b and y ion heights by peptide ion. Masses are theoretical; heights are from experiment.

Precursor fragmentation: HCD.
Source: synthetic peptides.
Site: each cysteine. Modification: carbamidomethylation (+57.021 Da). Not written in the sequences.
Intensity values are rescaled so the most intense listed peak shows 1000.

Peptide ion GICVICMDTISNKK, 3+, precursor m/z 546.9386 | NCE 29
• 147.113 290 y1
• 171.113 316 b2
• 275.208 31 y2
• 331.143 225 b3
• 389.251 39 y3
• 476.283 394 y4
• 548.760 617 y9++
• 589.367 141 y5
• 605.302 738 y10++
• 654.836 388 y11++
• 690.414 301 y6
• 734.852 1000 y12++
• 805.441 394 y7
• 936.482 439 y8
• 1096.513 614 y9
• 1209.597 427 y10

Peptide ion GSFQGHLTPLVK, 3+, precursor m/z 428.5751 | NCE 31
• 145.061 472 b2
• 147.113 847 y1
• 228.663 94 y4++
• 246.181 582 y2
• 359.265 60 y3
• 404.258 420 y7++
• 432.769 520 y8++
• 456.318 1000 y4
• 496.798 317 y9++
• 557.366 536 y5
• 570.332 585 y10++
• 614.268 39 b6
• 670.450 468 y6
• 807.509 125 y7
• 864.530 438 y8

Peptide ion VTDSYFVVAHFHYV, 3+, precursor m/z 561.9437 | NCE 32
• 118.086 408 y1
• 201.123 647 b2
• 281.150 485 y2
• 283.142 131 y4++
• 418.208 485 y3
• 565.277 285 y4
• 641.324 178 y10++
• 684.840 239 y11++
• 702.336 570 y5
• 702.341 570 b12++
• 742.354 287 y12++
• 773.373 687 y6
• 792.878 219 y13++
• 872.441 1000 y7
• 971.510 731 y8
• 1118.578 595 y9